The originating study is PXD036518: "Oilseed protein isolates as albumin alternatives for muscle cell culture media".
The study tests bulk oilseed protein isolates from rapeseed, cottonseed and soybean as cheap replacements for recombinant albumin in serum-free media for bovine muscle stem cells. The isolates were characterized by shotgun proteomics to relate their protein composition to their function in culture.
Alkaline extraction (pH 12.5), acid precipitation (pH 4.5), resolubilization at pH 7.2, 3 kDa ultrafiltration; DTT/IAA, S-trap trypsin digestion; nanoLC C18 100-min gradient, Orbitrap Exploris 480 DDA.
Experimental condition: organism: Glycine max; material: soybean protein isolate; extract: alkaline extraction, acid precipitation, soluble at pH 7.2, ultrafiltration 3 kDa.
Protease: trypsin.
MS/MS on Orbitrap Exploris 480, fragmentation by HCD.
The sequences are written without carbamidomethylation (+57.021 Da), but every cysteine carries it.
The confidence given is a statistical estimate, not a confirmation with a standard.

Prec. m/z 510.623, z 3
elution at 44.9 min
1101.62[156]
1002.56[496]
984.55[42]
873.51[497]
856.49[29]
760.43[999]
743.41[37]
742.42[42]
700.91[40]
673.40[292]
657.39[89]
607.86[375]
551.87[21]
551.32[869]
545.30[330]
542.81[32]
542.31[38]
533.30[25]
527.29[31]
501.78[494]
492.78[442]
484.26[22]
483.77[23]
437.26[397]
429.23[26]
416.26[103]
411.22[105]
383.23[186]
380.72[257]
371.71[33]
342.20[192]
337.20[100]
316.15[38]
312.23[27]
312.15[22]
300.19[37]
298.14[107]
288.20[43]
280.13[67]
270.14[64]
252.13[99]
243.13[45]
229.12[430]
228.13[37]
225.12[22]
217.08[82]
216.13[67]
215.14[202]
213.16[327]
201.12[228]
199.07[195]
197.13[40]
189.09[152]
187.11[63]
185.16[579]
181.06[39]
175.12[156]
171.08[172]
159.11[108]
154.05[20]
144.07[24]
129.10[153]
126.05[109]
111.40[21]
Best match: ESVIVEISKEQIR (secure)
PTMs: none
Elemental formula: C66H116N18O23
Intensity explained: 89%
Measured neutral mass: 1528.847 Da
Termini: one end was not made by the enzyme
Order not shown by the fragments: none
Identified fragments: y1 175.12; y2 288.20; y3 416.26; y4 545.30; y5 673.40; y5++ 337.20; y6 760.43; y6++ 380.72; y7 873.51; y7++ 437.26; y8 1002.56; y8++ 501.78; y9 1101.62; y9++ 551.32; y10++ 607.86; y11++ 657.39; y12++ 700.91; b2 217.08; b3 316.15; b4 429.23; y4-H2O 527.29; y6-H2O 742.42; y6-NH3 743.41; y6-H2O++ 371.71; y7-NH3 856.49; y8-H2O 984.55; y8-H2O++ 492.78; y9-H2O++ 542.31; y9-NH3++ 542.81; b2-H2O 199.07; b3-H2O 298.14; b4-H2O 411.22; a2 189.09; int. SV-CO 159.11; int. VI-CO 185.16; int. SV 187.11; int. IS 201.12; int. VI 213.16; int. EI-CO 215.14; int. SK 216.13; int. EI-H2O 225.12; int. VE 229.12; int. EI 243.13; int. SVI 300.19; int. VIV 312.23; int. IVE 342.20